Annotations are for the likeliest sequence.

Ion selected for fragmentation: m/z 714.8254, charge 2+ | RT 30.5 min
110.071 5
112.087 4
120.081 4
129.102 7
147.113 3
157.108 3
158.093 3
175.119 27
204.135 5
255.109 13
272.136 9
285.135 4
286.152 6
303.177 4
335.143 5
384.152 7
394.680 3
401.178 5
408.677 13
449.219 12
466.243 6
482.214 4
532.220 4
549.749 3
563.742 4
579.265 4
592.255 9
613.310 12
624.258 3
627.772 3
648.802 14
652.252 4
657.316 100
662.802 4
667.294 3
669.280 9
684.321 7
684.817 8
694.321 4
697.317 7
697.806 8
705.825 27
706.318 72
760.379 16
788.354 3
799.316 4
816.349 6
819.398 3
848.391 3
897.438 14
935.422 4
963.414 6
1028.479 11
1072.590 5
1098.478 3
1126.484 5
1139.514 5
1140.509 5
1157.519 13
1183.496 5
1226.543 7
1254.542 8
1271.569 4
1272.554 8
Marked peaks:
110.07 Imm-H
112.09 Imm-R-NH3
120.08 Imm-F
157.11 y1-H2O
158.09 y1-NH3
175.12 y1
255.11 b2-NH3
272.14 b2
285.14 internal HF
286.15 y3-NH3
303.18 y3
335.14 b5(2+)
384.15 b3-NH3
401.18 b3
408.68 b6(2+)
449.22 y7(2+)
466.24 y4
482.21 b7(2+)
532.22 b4
563.74 b8(2+)
579.27 y9(2+)
592.26 b9(2+)
613.31 y5
627.77 b10(2+)
648.80 y10-NH3(2+)
652.25 b5-NH3
657.32 y10(2+)
669.28 b5
705.83 prec-H2O(2+)
706.32 prec-NH3(2+)
760.38 y6
788.35 a6
799.32 b6-NH3
816.35 b6
897.44 y7
935.42 a7
963.41 b7
1028.48 y8
1098.48 a8
1126.48 b8
1139.51 y9-H2O
1140.51 y9-H2O+i
1157.52 y9
1183.50 b9
1226.54 a10
1254.54 b10
Top hit: DREMHFFYGAR (0.99)
Modified residues: none | Molecular formula: C64H89N19O17S | Theoretical neutral mass: 1427.6405 Da | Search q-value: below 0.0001 | Protein: Na(+)-translocating NADH-quinone reductase subunit F (nqrF, A0A2A6EE71) | Location: 314-324 | Protein's organism: Prevotella intermedia | Neutral mass: 1427.636 Da | Residues whose order the peaks leave open: none

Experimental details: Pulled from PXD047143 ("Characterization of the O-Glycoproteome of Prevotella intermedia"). Source organism: Prevotella intermedia ATCC 25611 = DSM 20706. The enzyme used for digestion was trypsin. Acquired on Orbitrap Fusion Lumos.